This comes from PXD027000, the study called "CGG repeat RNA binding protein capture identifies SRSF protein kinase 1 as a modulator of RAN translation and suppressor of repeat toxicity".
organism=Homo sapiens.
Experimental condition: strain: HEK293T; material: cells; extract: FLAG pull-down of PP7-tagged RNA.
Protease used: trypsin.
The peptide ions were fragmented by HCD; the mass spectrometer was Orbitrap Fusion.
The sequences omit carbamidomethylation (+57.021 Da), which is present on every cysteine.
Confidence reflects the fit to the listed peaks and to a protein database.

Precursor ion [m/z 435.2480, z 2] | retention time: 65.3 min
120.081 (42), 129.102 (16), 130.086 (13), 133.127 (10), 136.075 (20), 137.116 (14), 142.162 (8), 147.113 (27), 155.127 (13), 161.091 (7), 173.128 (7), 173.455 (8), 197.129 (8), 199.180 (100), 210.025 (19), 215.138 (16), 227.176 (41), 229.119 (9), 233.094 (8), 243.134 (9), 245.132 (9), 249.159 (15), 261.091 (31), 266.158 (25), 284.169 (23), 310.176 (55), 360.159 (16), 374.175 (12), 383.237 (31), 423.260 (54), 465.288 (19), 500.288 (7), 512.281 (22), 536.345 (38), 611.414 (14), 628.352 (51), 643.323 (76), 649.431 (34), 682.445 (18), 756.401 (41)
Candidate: ILMEVEK(+8.01) (0.99)
Formula: C32[13C]6H68N6[15N]2O12S
Calculated mass: 868.4819 Da
Error: -0.6 ppm
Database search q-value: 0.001
Source protein: Putative RNA-binding protein Luc7-like 1 (LUC7L, Q9NQ29)
Protein positions: 155-161
Precursor neutral mass: 868.481 Da
Fragment matches: 155.13 -> y1 +K(+8.01), 284.17 -> y2 +E, 383.24 -> y3 +V, 512.28 -> y4 +E, 643.32 -> y5 +M, 756.40 -> y6 +L, 227.18 -> b2 +IL, 137.12 -> y1-H2O, 266.16 -> y2-H2O, 199.18 -> a2, 360.16 -> int(MEV), 374.18 -> int(LME)